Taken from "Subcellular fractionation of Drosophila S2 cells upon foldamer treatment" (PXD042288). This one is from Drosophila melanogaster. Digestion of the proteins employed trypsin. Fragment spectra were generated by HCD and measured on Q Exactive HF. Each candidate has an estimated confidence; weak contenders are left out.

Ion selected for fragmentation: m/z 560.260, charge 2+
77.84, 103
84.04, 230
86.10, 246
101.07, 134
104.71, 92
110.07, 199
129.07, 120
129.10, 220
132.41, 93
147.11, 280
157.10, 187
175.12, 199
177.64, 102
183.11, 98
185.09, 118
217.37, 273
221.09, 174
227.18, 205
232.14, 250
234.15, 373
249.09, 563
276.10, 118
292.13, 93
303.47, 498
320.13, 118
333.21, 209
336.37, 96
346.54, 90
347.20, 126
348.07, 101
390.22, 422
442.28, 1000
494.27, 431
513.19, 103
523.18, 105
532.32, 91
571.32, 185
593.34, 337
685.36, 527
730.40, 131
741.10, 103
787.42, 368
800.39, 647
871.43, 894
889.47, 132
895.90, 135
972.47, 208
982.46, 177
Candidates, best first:
1. M[Oxidation]TADNEPLGR, 0.99
Share of listed intensity explained: 47% | Source protein: Peptidyl-prolyl cis-trans isomerase (Cyp1, P25007) | Observed mass: 1118.505 Da | Specificity: one end was not made by the enzyme
Fragment assignments: 84.04 (immonium E-H2O) | 86.10 (immonium L/I) | 175.12 (y1) | 185.09 (b2-CH4SO) | 221.09 (a2) | 232.14 (y2) | 249.09 (b2) | 292.13 (a3) | 320.13 (b3) | 442.28 (y4) | 571.32 (y5) | 685.36 (y6) | 800.39 (y7) | 871.43 (y8) | 972.47 (y9)